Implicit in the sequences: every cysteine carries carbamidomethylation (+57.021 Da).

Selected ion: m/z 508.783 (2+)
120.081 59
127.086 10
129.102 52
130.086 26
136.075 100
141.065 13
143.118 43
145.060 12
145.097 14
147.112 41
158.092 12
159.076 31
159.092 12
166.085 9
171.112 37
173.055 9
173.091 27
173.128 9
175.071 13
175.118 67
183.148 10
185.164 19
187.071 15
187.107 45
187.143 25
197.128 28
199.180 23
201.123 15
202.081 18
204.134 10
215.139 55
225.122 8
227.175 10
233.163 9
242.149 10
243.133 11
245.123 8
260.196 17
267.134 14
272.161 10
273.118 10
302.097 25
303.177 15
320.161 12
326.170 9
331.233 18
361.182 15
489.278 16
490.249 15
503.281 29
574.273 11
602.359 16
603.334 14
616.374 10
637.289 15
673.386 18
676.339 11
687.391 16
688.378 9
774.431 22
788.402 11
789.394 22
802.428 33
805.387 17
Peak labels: 129.10 y1-H2O; 130.09 y1-NH3; 147.11 y1; 215.14 a2; 225.12 b2-H2O; 243.13 b2; 260.20 y2; 326.17 b3-H2O; 331.23 y3; 503.28 y5; 673.39 y7; 774.43 y8
Top candidate: ELTGLGN(deam)ALK (0.98)
Monoisotopic mass: 1015.5550 Da | Bond coverage: 6 of 9 | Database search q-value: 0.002 | Species: Mus musculus | Precursor neutral mass: 1015.551 Da

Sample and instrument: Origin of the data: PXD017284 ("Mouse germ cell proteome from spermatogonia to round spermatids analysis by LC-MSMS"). Organism(s): Mus musculus. Digestion was done with trypsin. Instrument and fragmentation method: Q Exactive HF, HCD.